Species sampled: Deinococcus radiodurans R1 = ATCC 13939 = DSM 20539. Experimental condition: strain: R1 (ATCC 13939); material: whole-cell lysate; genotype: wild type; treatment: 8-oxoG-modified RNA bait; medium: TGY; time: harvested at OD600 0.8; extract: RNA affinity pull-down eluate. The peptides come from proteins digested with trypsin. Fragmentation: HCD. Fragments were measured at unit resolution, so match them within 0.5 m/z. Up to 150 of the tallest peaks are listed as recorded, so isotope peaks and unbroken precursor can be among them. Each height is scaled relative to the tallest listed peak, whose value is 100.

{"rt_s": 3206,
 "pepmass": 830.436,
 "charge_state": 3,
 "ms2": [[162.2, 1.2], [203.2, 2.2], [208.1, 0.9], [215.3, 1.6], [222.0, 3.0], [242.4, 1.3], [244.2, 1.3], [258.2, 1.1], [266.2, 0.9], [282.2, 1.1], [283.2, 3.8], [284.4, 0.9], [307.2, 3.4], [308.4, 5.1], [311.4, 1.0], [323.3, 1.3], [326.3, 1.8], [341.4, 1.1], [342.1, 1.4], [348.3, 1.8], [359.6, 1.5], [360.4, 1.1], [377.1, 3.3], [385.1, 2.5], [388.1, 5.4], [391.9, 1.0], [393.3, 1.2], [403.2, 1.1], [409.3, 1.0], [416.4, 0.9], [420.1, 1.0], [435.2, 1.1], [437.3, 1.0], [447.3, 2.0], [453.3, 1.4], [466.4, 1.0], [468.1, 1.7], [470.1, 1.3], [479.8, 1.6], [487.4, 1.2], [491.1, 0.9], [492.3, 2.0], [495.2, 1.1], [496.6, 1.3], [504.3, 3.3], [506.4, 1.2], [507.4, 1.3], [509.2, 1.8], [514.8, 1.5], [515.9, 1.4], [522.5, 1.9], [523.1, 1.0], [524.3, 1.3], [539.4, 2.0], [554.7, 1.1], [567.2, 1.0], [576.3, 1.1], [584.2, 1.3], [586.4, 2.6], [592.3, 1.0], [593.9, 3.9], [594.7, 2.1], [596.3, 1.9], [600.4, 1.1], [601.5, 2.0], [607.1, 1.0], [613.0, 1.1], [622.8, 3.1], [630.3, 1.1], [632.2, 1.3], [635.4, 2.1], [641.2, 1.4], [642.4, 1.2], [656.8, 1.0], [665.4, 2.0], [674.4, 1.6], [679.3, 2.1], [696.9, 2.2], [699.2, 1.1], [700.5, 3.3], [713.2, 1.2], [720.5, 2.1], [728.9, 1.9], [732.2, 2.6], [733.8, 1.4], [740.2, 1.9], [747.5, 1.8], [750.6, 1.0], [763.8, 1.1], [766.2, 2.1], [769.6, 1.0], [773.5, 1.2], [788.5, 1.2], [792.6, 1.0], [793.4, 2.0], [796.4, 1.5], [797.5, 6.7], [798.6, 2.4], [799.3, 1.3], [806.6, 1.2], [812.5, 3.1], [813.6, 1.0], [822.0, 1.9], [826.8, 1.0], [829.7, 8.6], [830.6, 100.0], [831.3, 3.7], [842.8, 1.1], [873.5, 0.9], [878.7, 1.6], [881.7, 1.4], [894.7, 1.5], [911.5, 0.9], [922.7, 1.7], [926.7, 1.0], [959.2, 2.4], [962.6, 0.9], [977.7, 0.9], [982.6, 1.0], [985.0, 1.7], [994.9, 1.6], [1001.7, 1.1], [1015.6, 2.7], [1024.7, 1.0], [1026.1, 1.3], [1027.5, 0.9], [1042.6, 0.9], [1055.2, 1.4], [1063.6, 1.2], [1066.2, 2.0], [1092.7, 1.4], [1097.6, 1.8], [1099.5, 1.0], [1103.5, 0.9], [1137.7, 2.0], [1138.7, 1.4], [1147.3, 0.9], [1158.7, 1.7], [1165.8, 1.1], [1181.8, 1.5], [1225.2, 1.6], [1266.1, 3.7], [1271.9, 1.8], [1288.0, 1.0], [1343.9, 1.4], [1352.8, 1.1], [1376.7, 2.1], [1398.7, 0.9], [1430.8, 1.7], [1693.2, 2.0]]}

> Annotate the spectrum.
y4 (487.4), y5 (586.4), y6 (700.5), y8 (926.7), y10 (1097.6), y13 (1352.8), y18^2 (959.2), b8 (911.5), b9 (1024.7), b10 (1137.7), b11^2 (613.0), b13^2 (696.9), b20^2 (1066.2), b10+i (1138.7)

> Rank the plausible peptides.
IQM(ox)LASHNLLSPANGEPNVKPSR (high)

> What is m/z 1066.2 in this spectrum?
Peak at m/z 1066.2, assigned b20^2: the first 20 residues (IQMLASHNLLSPANGEPNVK), charge 2+.

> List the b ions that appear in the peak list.
b8, b9, b10, b11, b13 and b20.